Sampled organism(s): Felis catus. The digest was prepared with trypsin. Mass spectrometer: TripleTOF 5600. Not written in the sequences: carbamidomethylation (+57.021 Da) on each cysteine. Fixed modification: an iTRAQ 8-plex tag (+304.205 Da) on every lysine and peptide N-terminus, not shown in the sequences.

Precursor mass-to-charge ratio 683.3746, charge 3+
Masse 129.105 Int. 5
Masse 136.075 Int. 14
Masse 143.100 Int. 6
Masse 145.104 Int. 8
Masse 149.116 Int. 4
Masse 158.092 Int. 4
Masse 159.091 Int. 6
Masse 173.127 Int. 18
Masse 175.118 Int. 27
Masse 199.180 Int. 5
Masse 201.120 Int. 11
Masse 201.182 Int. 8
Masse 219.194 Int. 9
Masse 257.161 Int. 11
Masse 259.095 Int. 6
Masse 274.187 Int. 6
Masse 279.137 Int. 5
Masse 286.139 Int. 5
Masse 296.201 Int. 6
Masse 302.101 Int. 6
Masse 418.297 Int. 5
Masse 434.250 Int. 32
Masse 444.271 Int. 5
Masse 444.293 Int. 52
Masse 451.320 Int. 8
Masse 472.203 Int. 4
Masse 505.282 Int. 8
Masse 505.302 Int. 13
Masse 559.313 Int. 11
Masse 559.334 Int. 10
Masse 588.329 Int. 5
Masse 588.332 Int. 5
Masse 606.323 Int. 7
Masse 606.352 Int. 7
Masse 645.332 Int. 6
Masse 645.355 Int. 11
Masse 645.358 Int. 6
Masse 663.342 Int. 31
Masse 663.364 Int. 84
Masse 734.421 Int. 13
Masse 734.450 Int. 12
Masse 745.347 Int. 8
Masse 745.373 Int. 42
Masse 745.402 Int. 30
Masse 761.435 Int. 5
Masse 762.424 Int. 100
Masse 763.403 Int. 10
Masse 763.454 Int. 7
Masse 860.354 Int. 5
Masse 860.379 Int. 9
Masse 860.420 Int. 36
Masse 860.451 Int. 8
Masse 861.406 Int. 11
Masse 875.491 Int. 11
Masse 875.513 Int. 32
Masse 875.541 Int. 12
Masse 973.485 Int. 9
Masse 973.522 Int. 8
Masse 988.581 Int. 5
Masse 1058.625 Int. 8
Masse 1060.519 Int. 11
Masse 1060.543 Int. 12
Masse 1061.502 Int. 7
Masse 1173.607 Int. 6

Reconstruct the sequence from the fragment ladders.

Charge 3+ and m/z 683.3746 put the neutral mass of the precursor at 2047.102 Da.

y ladder (C-terminus first), start = water + proton (19.018):
y1 175.118: +156.100 = R
y2 274.187: +99.069 = V
y4 444.293: +170.106 = tentatively A + V, or G + L/I, order unknown
y5 559.313: +115.020 = D
y? 745.373: +186.060 = tentatively W, or A + D, or E + G, order unknown
y? 860.420: +115.047 = D
y? 973.485: +113.065 = L/I
y? 1060.519: +87.034 = S
y? 1173.607: +113.088 = L/I
Spacing between the final y ion and MH+: 874.50 = an unresolved gap

With a proton (1.007) as the starting point, the b ladder from the N-terminus reads:
b1 434.250: +433.243 = E with the terminal +304.21
b2 505.302: +71.052 = A
b3 606.352: +101.050 = T
b4 663.364: +57.012 = G
b5 762.424: +99.060 = V
b6 875.513: +113.089 = L/I
b7 988.581: +113.068 = L/I

So far the sequence reads EATGVLLSLD[gap 186.060]D[gap 170.106]VR, with masses in place of the unread parts. Read L as L or I.

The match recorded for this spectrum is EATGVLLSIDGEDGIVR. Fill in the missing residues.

Gap 186.060 -> GE (186.064)
Gap 170.106 -> GI (170.106)
Calculated mass 2047.110 Da; observed 2047.102 Da.

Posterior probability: 99%
Assignments:
ion	m/z
y1-NH3	158.092
internal-LS-CO	173.127
y1	175.118
internal-LS	201.120
y2-NH3	257.161
y2	274.187
internal-IDG	286.139
b1	434.250
y4	444.293
b2	505.302
y5	559.313
b3-H2O	588.329
b3	606.352
b4-H2O	645.355
b4	663.364
y7	745.373
b5	762.424
y15-H2O 2+	763.403
y8	860.420
b6	875.513
y9	973.485
b7	988.581
y10	1060.519
y11	1173.607